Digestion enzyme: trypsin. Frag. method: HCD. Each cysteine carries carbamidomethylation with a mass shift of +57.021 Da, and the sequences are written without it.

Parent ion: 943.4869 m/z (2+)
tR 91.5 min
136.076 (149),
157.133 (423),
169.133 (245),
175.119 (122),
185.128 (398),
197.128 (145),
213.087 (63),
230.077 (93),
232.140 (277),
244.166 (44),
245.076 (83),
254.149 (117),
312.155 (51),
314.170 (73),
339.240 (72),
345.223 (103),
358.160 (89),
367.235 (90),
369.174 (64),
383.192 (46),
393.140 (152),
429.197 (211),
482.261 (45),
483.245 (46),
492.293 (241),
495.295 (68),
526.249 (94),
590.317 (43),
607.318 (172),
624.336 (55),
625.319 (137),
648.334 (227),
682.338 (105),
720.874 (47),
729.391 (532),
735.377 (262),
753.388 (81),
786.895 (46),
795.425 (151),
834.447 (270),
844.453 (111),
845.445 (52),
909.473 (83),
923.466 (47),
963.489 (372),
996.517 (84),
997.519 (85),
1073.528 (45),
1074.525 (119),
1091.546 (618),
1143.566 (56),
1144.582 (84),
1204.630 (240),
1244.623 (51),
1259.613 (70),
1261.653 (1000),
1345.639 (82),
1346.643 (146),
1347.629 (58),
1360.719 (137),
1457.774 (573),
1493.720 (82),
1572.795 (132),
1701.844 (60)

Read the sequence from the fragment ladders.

The neutral mass calculated from the precursor m/z 943.4869 and charge 2+ is 1884.959 Da.

y series (read from the C-terminus; start 19.018, water plus a proton):
y1 175.119: +156.101 = R
y2 232.140: +57.021 = G
y3 345.223: +113.083 = L/I
y4 492.293: +147.070 = F
y5 607.318: +115.025 = D
y6 735.377: +128.059 = Q
y7 834.447: +99.070 = V
y8 963.489: +129.042 = E
y9 1091.546: +128.057 = Q
y10 1204.630: +113.084 = L/I
y11 1261.653: +57.023 = G
y12 1360.719: +99.066 = V
y13 1457.774: +97.055 = P
y14 1572.795: +115.021 = D
y15 1701.844: +129.049 = E
The gap from the last y ion to the whole peptide (MH+) is 184.12, which corresponds to tentatively A + L/I, order unknown

b ions read from the N-terminal end; the starting point is a proton (1.007):
b2 185.128: +184.121 = tentatively A + L/I, order unknown
b3 314.170: +129.042 = E
b4 429.197: +115.027 = D
b5 526.249: +97.052 = P
b6 625.319: +99.070 = V
b7 682.338: +57.019 = G
b8 795.425: +113.087 = L/I

What the steps support is <gap 184.121>EDPVGLQEVQDFLGR; they leave the rest open. Leu and Ile weigh the same, so both are written L.

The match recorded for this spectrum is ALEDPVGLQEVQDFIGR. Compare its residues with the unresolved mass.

AL accounts for the 184.121 gap (calc. 184.121).
The peptide's calculated mass is 1884.958 Da.

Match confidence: 99%
Fragment assignments: 157.133: a2, 169.133: internal PV-CO, 175.119: y1, 185.128: b2, 197.128: internal PV, 213.087: internal DP, 232.140: y2, 245.076: internal ED, 254.149: internal PVG, 312.155: internal DPV, 314.170: b3, 345.223: y3, 358.160: internal LED, 367.235: internal PVGL, 369.174: internal DPVG, 429.197: b4, 492.293: y4, 495.295: internal PVGLQ, 526.249: b5, 607.318: y5, 624.336: internal PVGLQE, 625.319: b6, 682.338: b7, 720.874: y13-NH3++, 729.391: y13++, 735.377: y6, 795.425: b8, 834.447: y7, 963.489: y8, 1073.528: y9-H2O, 1074.525: y9-NH3, 1091.546: y9, 1204.630: y10, 1244.623: y11-NH3, 1261.653: y11, 1360.719: y12, 1457.774: y13, 1572.795: y14, 1701.844: y15